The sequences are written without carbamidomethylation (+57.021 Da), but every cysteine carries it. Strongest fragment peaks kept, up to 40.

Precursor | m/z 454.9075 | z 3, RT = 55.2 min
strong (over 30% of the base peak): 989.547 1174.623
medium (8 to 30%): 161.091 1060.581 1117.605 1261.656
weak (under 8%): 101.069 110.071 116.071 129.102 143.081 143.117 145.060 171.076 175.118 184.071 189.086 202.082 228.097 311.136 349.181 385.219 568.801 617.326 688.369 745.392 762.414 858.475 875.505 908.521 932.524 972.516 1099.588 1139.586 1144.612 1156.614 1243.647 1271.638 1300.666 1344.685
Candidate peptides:
- TSGGAGGLGSLRSSR - 99%
PTMs: none
Formula: C53H95N21O21
Monoisotopic mass: 1361.7011 Da
Protein match: Desmin (Des, P31001)
Protein positions: 59-73
Species: Mus musculus
Annotation: 145.060: internal-SG | 161.091: a2 | 171.076: b2-H2O | 175.118: y1 | 184.071: internal-SGG-H2O | 189.086: b2 | 202.082: internal-SGG | 228.097: b3-H2O | 349.181: y3 | 688.369: y6-NH3 | 745.392: y7-NH3 | 762.414: y7 | 858.475: y8-NH3 | 875.505: y8 | 932.524: y9 | 972.516: y10-NH3 | 989.547: y10 | 1060.581: y11 | 1099.588: y12-H2O | 1117.605: y12 | 1156.614: y13-H2O | 1174.623: y13 | 1243.647: y14-H2O | 1261.656: y14

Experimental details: The specimen is from Mus musculus. Peptidomics of mouse enteroendocrine cells (FACS-purified NeuroD1/YFP-positive cells), gastrointestinal tissue and primary intestinal culture supernatants to identify novel gut-derived peptides. Designs include regional comparison along the gut, basal versus forskolin/IBMX/glucose-stimulated secretion, and lean versus high fat diet-fed mice. Selected candidate peptides were then tested in vivo for effects on glucose tolerance. Proteolytic digestion was not part of the sample preparation. The mass spectrometer used for acquisition was Q Exactive.